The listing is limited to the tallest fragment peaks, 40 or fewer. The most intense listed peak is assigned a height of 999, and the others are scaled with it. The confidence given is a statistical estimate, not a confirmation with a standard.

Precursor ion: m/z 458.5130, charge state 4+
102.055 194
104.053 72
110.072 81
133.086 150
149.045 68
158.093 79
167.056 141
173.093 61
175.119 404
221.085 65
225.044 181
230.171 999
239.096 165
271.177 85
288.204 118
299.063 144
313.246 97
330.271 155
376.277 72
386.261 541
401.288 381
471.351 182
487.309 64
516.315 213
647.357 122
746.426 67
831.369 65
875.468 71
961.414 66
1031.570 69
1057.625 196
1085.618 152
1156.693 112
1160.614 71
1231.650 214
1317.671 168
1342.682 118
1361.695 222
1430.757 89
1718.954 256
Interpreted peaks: imm. E = 102.055; imm. M = 104.053; y1-NH3 = 158.093; y1 = 175.119; cleaved tag = 230.171; y2-NH3 = 271.177; y2 = 288.204; y3 = 401.288; b2 = 471.351; y4 = 516.315; y5 = 647.357; y6 = 746.426; y7 = 875.468; y8 = 1031.570; a7 = 1057.625; b7 = 1085.618; y9 = 1160.614; y10 = 1231.650; y11-H2O = 1342.682; b10 = 1430.757
ID: LK[TMT6plex]EAEREVMDLLR (confident)
Monoisotopic mass: 1830.0236 Da
Matched intensity: 58%
Cleavages seen: 11 of 12
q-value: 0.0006
From protein: Laminin subunit gamma-1 (LAMC1, P11047)
Location: 1075-1087
Neutral mass: 1830.023 Da

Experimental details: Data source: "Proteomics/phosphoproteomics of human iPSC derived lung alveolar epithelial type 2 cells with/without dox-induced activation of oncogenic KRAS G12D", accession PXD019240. The biological material was derived from Homo sapiens. Tryptic digestion, TMT 10-plex labelling of eight samples, pooling, basic reversed-phase HPLC into 12 fractions; each fraction analysed directly for proteome and after phosphopeptide enrichment; HCD on Q Exactive HF-X; MaxQuant/Andromeda peak lists. Conditions of this sample: strain: iPSC line with NKX2-1 GFP and SFTPC tdTomato reporters; material: iPSC-derived alveolar epithelial type 2 cells; genotype: doxycycline-inducible KRAS G12D in AAVS1; extract: whole proteome; tmt mix: doxycycline vs vehicle. The proteins underwent trypsin digestion. Mass spectrometer used: Q Exactive HF-X. Charge deconvolution was applied to those fragments whose charge was readable.